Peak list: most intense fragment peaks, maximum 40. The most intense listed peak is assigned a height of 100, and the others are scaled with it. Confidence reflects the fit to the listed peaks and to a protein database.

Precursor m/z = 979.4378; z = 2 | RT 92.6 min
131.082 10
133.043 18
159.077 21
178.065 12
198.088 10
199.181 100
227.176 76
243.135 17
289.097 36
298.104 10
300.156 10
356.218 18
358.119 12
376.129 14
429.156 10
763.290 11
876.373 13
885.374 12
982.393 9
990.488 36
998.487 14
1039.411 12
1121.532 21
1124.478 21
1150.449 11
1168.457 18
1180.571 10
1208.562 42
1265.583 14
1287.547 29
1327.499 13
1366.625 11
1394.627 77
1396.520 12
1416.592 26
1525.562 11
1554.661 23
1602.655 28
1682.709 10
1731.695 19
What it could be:
1. LLEGEEYRMSGEC(+57.02)QSAV: high, 99%
Mods: carbamidomethylation on C13 | Monoisotopic mass: 1956.8557 Da | Mass error: +2.7 ppm | Intensity explained: 83% | Bond coverage: 13 of 16 | Observed mass: 1956.861 Da | Order not shown by the fragments: G4-E5, A16-V17
Fragment assignments: {"y10+": 1124.478, "y11+": 1287.547, "y12+": 1416.592, "y14+": 1602.655, "y15+": 1731.695, "b2+": 227.176, "b3+": 356.218, "b8+": 990.488, "b9+": 1121.532, "b10+": 1208.562, "b11+": 1265.583, "b12+": 1394.627, "b13+": 1554.661, "b14+": 1682.709, "b15++": 885.374, "b15-H2O++": 876.373, "a2+": 199.181, "a10+": 1180.571, "a12+": 1366.625, "int SA-CO": 131.082, "int SA": 159.077, "int LE": 243.135, "int C(+57.02)Q": 289.097, "int LEG": 300.156, "int C(+57.02)QS-H2O": 358.119, "int C(+57.02)QS": 376.129, "imm. C(cam)": 133.043}

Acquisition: Sample source (organism): Homo sapiens. Sample details: material: stimulated saliva; extract: LysC and trypsin digest; method: nano-LC C18 reversed phase, Q Exactive HF, top12 DDA HCD. Fragmentation technique: HCD.